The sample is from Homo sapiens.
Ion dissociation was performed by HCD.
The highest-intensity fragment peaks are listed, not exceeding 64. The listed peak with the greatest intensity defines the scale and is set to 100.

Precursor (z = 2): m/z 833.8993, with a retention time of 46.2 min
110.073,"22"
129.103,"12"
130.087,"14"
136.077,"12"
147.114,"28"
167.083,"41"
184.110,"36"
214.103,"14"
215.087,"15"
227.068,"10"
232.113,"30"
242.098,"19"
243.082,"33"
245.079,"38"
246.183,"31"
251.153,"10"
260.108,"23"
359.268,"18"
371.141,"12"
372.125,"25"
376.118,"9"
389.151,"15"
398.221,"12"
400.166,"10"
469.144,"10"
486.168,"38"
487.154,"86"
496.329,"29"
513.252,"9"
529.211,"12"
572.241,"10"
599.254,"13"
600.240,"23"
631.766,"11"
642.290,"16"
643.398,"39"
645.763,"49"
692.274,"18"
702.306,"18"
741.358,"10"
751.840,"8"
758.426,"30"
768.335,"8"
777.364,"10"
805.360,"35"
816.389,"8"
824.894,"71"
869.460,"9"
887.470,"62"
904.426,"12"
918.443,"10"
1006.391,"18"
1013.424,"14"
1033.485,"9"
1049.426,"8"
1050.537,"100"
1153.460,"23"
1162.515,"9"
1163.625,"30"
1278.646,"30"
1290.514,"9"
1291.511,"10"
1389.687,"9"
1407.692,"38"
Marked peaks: 110.073 is immonium H, 129.103 is y1-H2O, 130.087 is y1-NH3, 136.077 is immonium Y, 147.114 is y1, 227.068 is internal ED-H2O, 232.113 is a2, 242.098 is b2-H2O, 243.082 is b2-NH3, 245.079 is internal ED, 246.183 is y2, 251.153 is internal HI, 260.108 is b2, 359.268 is y3, 371.141 is b3-H2O, 372.125 is b3-NH3, 376.118 is internal MED, 389.151 is b3, 398.221 is internal FHI, 400.166 is internal DFH, 486.168 is b4-H2O, 487.154 is b4-NH3, 496.329 is y4, 513.252 is internal DFHI, 529.211 is internal EDFH, 599.254 is b5-H2O, 600.240 is b5-NH3, 643.398 is y5, 645.763 is b10-H2O 2+, 702.306 is b11-H2O 2+, 751.840 is b12-H2O 2+, 758.426 is y6, 824.894 is prec-H2O 2+, 869.460 is y7-H2O, 887.470 is y7, 1006.391 is b8-H2O, 1050.537 is y8, 1153.460 is b9-H2O, 1163.625 is y9, 1278.646 is y10, 1290.514 is b10-H2O, 1291.511 is b10-NH3, 1389.687 is y11-H2O, 1407.692 is y11
Match: QMEDLYEDFHIVK (0.99)
Modifications: none
Share of listed intensity explained: 79%
Cleavages seen: 11 of 12
Protein's organism: Homo sapiens
Observed mass: 1665.784 Da